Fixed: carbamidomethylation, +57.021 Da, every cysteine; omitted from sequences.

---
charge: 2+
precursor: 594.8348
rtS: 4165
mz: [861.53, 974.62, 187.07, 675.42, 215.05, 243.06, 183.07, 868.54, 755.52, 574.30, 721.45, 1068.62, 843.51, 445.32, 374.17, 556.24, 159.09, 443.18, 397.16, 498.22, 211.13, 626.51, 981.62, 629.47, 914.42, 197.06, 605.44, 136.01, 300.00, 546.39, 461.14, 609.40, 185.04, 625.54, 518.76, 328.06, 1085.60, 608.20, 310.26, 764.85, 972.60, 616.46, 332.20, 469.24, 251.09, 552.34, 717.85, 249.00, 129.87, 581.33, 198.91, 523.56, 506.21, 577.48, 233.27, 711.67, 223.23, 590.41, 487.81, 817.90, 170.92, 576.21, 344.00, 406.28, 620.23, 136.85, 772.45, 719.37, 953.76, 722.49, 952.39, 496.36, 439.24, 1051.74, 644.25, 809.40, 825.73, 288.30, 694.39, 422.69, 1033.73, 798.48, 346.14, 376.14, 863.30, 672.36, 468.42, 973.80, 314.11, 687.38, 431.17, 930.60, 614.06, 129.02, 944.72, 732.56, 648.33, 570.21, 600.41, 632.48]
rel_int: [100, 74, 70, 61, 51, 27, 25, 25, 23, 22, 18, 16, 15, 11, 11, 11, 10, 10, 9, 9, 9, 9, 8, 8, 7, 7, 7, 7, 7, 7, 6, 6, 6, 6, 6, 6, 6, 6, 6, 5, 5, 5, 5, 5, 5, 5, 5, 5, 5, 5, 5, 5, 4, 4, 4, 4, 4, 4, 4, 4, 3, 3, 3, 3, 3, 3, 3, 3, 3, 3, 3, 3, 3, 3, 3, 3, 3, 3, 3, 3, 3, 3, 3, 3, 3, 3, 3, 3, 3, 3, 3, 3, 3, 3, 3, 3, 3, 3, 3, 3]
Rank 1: TLLWTELFR[+10.0083] [0.99]
Modified residues: a heavy SILAC label on R9
Molecular formula: C51[13C]6H87N9[15N]4O14
Calculated mass: 1187.6578 Da
Intensity explained: 46%
Bond coverage: 6 of 8
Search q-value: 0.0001
Protein's organism: Homo sapiens
Measured neutral mass: 1187.655 Da
Order not shown by the fragments: T1-L2, F8-R9
Assigned peaks: 332.20 = y2; 445.32 = y3; 574.30 = y4; 675.42 = y5; 861.53 = y6; 974.62 = y7; 215.05 = b2; 843.51 = y6-H2O; 310.26 = b3-H2O; 496.36 = b4-H2O; 187.07 = a2; 159.09 = Imm-W

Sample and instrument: Source organism: Homo sapiens. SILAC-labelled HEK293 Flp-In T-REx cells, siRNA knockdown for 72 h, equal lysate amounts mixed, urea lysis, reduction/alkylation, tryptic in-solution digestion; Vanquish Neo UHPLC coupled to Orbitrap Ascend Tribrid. Sample conditions: strain: HEK293 Flp-In T-REx; material: whole cell lysate; medium: SILAC DMEM high glucose with 10% dialyzed FBS; time: 72 h after siRNA transfection; silac mix: TRABD siRNA versus non-targeting siRNA. For digestion, trypsin was used. Mass spectrometer Orbitrap Ascend, fragmentation HCD. The fragment scans are low resolution (about ±0.5 m/z).